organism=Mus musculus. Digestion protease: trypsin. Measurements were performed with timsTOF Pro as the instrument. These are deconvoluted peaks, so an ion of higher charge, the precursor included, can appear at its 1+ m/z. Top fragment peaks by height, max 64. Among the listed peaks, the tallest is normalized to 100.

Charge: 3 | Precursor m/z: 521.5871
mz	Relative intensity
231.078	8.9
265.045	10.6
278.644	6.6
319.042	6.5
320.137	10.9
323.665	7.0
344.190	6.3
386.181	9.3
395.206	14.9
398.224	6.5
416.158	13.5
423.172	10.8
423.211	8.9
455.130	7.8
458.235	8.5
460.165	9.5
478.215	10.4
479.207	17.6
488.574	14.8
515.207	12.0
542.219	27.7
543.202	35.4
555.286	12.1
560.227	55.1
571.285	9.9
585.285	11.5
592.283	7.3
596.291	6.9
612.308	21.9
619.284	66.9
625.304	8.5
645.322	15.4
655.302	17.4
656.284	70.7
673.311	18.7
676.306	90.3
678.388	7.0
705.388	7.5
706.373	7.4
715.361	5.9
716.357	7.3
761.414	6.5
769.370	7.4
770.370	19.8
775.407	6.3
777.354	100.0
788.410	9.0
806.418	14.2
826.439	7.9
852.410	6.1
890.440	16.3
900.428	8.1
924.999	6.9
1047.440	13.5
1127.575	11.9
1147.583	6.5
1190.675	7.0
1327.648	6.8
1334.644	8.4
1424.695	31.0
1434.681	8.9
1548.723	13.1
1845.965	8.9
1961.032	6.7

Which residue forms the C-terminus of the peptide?
Lysine, written K.

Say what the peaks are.
619.28 = y6, 676.31 = y7, 777.35 = y8, 890.44 = y9, 1434.68 = y13, 423.17 = b3, 560.23 = b4, 673.31 = b5, 344.19 = y4-CH4SO, 458.24 = y5-CH4SO, 555.29 = y6-CH4SO, 612.31 = y7-CH4SO, 826.44 = y9-CH4SO, 542.22 = b4-H2O, 543.20 = b4-NH3, 655.30 = b5-H2O, 656.28 = b5-NH3, 769.37 = b6-NH3, 416.16 = internal GPNM(+15.99)

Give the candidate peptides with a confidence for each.
QM(+15.99)FHIITGPNM(+15.99)GGK
Confidence: confident

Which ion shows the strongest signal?
m/z 777.354: y8, the last 8 residues (TGPNMGGK), charge 1+.

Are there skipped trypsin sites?
None.

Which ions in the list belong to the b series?
b3, b4 and b5.

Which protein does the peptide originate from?
DNA mismatch repair protein Msh2 (Msh2, P43247), residues 662 to 675.